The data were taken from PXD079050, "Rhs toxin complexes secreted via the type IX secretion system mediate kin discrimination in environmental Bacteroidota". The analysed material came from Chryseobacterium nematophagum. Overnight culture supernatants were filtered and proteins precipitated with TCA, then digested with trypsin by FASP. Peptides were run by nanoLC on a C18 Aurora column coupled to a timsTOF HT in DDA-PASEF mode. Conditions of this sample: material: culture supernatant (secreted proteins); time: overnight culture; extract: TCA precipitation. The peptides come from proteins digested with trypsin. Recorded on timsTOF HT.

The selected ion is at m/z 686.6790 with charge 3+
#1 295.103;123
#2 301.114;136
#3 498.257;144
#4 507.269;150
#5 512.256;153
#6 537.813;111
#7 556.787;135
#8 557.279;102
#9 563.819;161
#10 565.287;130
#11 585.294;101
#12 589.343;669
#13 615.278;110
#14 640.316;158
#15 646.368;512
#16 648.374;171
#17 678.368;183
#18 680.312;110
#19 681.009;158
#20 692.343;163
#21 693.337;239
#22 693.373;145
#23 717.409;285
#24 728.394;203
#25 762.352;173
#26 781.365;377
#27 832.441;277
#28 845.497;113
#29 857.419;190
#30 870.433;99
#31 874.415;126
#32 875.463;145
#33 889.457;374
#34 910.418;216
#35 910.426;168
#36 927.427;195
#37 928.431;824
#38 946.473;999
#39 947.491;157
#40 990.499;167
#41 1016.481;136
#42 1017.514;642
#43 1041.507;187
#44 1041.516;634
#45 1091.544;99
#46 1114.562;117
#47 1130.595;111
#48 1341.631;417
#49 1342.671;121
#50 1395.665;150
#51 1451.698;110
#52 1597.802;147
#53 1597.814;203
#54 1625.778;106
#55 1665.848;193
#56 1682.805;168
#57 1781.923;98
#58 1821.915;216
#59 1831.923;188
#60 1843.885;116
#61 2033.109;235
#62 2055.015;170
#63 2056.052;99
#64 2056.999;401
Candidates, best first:
1) LAHGWDTFLAGGDAGPGFIR | 99%
Chemical formula: C95H136N26O26
Precursor mass error: +1.6 ppm
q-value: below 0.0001
Species: Chryseobacterium nematophagum
Observed mass: 2057.015 Da
Order not shown by the fragments: L1-W5, P16-R20
Peak labels:
* 301.11 = int(AGGD)
* 512.26 = b9-H2O++
* 556.79 = b10++
* 557.28 = y12-NH3++
* 565.29 = b5
* 585.29 = b11++
* 589.34 = y5
* 646.37 = y6
* 680.31 = b6
* 681.01 = precursor-NH3+++
* 717.41 = y7
* 781.37 = b7
* 832.44 = y8
* 889.46 = y9
* 910.42 = b8-H2O
* 928.43 = b8
* 946.47 = y10
* 1017.51 = y11
* 1041.52 = b9
* 1130.60 = y12
* 1341.63 = b13
* 1451.70 = b15-H2O